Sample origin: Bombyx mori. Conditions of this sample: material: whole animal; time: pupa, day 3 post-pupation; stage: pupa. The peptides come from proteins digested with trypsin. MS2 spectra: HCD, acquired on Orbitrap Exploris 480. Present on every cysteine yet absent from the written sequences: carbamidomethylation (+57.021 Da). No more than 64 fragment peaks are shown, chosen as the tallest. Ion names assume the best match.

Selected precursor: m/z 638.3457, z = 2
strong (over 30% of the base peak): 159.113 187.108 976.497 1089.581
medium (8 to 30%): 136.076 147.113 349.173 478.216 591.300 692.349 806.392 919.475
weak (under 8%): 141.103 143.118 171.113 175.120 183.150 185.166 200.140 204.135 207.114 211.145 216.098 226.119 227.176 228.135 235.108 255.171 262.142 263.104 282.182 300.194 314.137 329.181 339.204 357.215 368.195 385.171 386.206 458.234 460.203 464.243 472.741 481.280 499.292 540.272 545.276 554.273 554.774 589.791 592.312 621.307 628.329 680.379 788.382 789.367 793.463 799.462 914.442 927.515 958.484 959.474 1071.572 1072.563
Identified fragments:
ion	m/z
a2	159.113
y9	976.497
b2	187.108
y10	1089.581
y7	806.392
y6	692.349
y4	478.216
y8	919.475
y3	349.173
y5	591.300
y1	147.113
LG internal	171.113
LG-CO internal	143.118
y7-NH3	789.367
y9-NH3	959.474
y9-H2O	958.484
y4-H2O	460.203
b4	357.215
LN-CO internal	200.140
b3-H2O	282.182
b3	300.194
LN internal	228.135
y7-H2O	788.382
y10-NH3	1072.563
GLNT internal	386.206
b4-H2O	339.204
NT internal	216.098
y10-H2O	1071.572
y2	262.142
LNT internal	329.181
b9	927.515
Interpretation: SVLGLNTLESDK
Chance of being right: 0.99
Lower-ranked matches: -
PTMs: none
Calculated monoisotopic mass: 1274.6718 Da
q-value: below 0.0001
Taxon: Bombyx mori
Residues the ladder does not order: S1-V2